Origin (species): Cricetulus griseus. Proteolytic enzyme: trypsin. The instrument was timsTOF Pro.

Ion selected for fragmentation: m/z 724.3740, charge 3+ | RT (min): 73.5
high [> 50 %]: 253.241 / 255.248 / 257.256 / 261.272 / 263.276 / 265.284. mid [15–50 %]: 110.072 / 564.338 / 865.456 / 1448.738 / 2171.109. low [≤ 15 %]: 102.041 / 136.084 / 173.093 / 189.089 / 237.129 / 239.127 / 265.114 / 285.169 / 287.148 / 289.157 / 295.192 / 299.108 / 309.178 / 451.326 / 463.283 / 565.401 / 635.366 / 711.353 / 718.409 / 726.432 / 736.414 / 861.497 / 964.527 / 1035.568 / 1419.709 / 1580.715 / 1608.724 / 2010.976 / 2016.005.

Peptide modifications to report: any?
Yes. What should be reported: a TMTpro tag on the N-terminus, carbamidomethylation on C9, carbamidomethylation on C12 and a TMTpro tag on K14.

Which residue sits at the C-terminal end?
K, lysine.

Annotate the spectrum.
110.07 -> imm(H), 451.33 -> y_1, 463.28 -> b_2, 564.34 -> b_3, 635.37 -> b_4, 718.41 -> b_5-H2O, 736.41 -> b_5, 861.50 -> y_4, 865.46 -> b_6, 964.53 -> b_7, 1035.57 -> b_8, 2171.11 -> p

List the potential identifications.
(tmtpro)-SATATEVAC(cam)DHC(cam)LK(tmtpro) [99%]

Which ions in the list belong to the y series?
y1 and y4.

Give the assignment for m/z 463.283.
Identity of m/z 463.283: b_2 - the first 2 residues (SA), charge 1+.

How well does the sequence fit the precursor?
Compared with the calculated m/z (724.3742), the error amounts to -0.3 ppm.